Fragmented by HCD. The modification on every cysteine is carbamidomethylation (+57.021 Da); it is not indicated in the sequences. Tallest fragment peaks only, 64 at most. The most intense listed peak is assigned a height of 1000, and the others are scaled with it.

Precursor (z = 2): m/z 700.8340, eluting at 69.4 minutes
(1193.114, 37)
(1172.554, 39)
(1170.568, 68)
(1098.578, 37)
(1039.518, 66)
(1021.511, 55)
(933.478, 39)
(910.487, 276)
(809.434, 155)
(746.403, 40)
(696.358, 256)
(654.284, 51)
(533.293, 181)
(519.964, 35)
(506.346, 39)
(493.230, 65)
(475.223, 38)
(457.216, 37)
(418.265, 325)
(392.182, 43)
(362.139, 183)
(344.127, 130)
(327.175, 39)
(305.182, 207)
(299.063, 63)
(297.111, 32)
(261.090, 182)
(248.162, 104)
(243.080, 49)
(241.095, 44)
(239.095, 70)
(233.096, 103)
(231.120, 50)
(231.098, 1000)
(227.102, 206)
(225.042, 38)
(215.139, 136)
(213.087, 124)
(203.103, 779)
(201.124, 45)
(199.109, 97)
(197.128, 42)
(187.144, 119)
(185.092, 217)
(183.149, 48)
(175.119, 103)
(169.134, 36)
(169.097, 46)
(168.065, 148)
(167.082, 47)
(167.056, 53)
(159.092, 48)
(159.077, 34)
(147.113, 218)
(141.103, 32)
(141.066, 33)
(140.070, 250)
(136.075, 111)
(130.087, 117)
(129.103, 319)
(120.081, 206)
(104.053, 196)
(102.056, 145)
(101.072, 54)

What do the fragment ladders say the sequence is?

The precursor ion (m/z 700.8340, charge 2+) has a neutral mass of 1399.653 Da.

y-ion ladder, read starting at the C-terminus, from H2O plus a proton (19.018):
y1 147.113: +128.095 = K
y2 248.162: +101.049 = T
y3 305.182: +57.020 = G
y4 418.265: +113.083 = L/I
y5 533.293: +115.028 = D
y6 696.358: +163.065 = Y
y7 809.434: +113.076 = L/I
y8 910.487: +101.053 = T
y9 1039.518: +129.031 = E
y10 1170.568: +131.050 = M
MH+ minus the last y ion: 230.09 = a gap that may be E + T, or M + V (this step gives no order)

Reading the b ions from the N-terminus, with a proton (1.007) as the start:
b2 231.098: +230.091 = a gap that may be E + T, or M + V (this step gives no order)
b3 362.139: +131.041 = M

Together the steps give <230.091>METLYDLGTK, with each open stretch written as its mass. Leu and Ile weigh the same, so both are written L.

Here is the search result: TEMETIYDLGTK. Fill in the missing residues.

TE weighs 230.090, for the gap of 230.091.
Calculated mass 1399.654 Da; observed 1399.653 Da.

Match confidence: high
Peak annotations:
| m/z | ion |
|---|---|
| 231.098 | b2 |
| 203.103 | a2 |
| 418.265 | y4 |
| 129.103 | y1-H2O |
| 910.487 | y8 |
| 696.358 | y6 |
| 147.113 | y1 |
| 305.182 | y3 |
| 104.053 | immonium M |
| 362.139 | b3 |
| 261.090 | EM internal |
| 533.293 | y5 |
| 809.434 | y7 |
| 102.056 | immonium E |
| 215.139 | TI internal |
| 344.127 | b3-H2O |
| 213.087 | b2-H2O |
| 187.144 | TI-CO internal |
| 130.087 | y1-NH3 |
| 136.075 | immonium Y |
| 248.162 | y2 |
| 233.096 | EM-CO internal |
| 1170.568 | y10 |
| 1039.518 | y9 |
| 493.230 | TIYD internal |
| 1021.511 | y9-H2O |
| 243.080 | EM-H2O internal |
| 392.182 | IYD internal |
| 197.128 | TI-H2O internal |
| 475.223 | METI internal |
| 159.077 | GT internal |
| 141.066 | GT-H2O internal |